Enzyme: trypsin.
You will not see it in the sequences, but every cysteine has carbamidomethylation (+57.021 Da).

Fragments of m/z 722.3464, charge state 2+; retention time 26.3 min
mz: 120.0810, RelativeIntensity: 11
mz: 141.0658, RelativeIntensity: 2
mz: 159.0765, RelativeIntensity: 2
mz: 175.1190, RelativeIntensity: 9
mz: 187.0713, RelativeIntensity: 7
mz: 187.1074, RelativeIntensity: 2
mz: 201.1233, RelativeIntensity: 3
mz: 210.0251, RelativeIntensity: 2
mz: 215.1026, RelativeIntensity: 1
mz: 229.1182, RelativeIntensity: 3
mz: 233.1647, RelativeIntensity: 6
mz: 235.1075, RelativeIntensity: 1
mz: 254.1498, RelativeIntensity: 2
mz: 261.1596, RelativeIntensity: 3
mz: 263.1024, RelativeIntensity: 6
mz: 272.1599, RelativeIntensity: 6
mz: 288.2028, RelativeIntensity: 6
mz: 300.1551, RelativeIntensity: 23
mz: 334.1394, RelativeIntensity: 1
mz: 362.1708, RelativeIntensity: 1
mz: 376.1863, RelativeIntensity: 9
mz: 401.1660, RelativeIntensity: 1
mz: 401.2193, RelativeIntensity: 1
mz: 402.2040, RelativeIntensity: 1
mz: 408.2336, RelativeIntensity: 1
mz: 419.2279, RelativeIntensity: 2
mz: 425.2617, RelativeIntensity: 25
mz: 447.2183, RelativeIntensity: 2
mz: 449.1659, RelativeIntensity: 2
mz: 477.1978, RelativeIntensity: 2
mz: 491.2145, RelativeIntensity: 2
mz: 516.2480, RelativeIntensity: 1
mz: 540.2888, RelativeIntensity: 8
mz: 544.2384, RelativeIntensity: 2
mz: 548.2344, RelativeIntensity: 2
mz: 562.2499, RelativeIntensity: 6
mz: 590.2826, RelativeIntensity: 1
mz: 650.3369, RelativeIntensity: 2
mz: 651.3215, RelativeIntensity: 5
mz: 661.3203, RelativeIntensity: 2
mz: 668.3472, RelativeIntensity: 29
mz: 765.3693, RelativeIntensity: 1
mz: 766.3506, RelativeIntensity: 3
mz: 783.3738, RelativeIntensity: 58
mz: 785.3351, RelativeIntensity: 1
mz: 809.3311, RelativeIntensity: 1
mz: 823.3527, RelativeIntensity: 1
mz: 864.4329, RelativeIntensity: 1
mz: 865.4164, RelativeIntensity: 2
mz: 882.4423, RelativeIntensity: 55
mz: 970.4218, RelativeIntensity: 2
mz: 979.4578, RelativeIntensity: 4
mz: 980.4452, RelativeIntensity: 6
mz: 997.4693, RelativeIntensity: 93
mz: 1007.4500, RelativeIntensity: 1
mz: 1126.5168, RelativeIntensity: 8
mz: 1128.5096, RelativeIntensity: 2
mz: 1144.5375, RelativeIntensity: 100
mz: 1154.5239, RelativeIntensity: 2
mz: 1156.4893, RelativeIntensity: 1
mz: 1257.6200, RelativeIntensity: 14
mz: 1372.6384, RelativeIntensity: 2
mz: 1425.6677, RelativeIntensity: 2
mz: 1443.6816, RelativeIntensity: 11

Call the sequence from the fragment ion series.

The precursor, m/z 722.3464 with charge state 2+, has neutral mass 1442.678 Da.

y series (read from the C-terminus; start 19.018, water plus a proton):
y1 175.1190: +156.1012 = R
y2 288.2028: +113.0838 = L/I
y3 425.2617: +137.0589 = H
y4 540.2888: +115.0271 = D
y5 668.3472: +128.0584 = Q
y6 783.3738: +115.0266 = D
y7 882.4423: +99.0685 = V
y8 997.4693: +115.0270 = D
y9 1144.5375: +147.0682 = F
y10 1257.6200: +113.0825 = L/I
y11 1372.6384: +115.0184 = D
Last y ion to whole peptide (MH+): 71.05 = A

We read the b series from the N-terminus, starting from a proton (1.007):
b(n) 187.0713: +186.0640 = possibly W, or A + D, or E + G (order not shown)
b(n) 300.1551: +113.0838 = L/I
b(n) 562.2499: +262.0948 = possibly D + F, or M + M (order not shown)
b(n) 661.3203: +99.0704 = V
b(n) 1156.4893: +495.1690 = an unread stretch
What is left from the last b ion to MH+ less water: 269.19 = possibly L/I + R (order not shown)

Result: ADIFDVDQDHLR, 1442.679 Da (calculated). The ladders do not distinguish L from I.

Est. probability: 99%
Assignments: y9 1144.5375, y8 997.4693, y6 783.3738, y7 882.4423, y5 668.3472, y3 425.2617, b3 300.1551, y10 1257.6200, prec 1443.6816, F immonium 120.0810, int DIF 376.1863, y1 175.1190, y4 540.2888, y9-H2O 1126.5168, b2 187.0713, y8-NH3 980.4452, b5 562.2499, int IF-CO 233.1647, y2 288.2028, a3 272.1599, int FD 263.1024, y5-NH3 651.3215, y8-H2O 979.4578, y6-NH3 766.3506, int DI-CO 201.1233, int IF 261.1596, int DI 229.1182, y11 1372.6384, y7-NH3 865.4164, int DIFD 491.2145, a2 159.0765, b5-H2O 544.2384, b6 661.3203, int DV-CO 187.1074, int FDVD 477.1978, y5-H2O 650.3369, b10 1156.4893, int FDV 362.1708, int FD-CO 235.1075, y6-H2O 765.3693, y7-H2O 864.4329, y3-NH3 408.2336, int DV 215.1026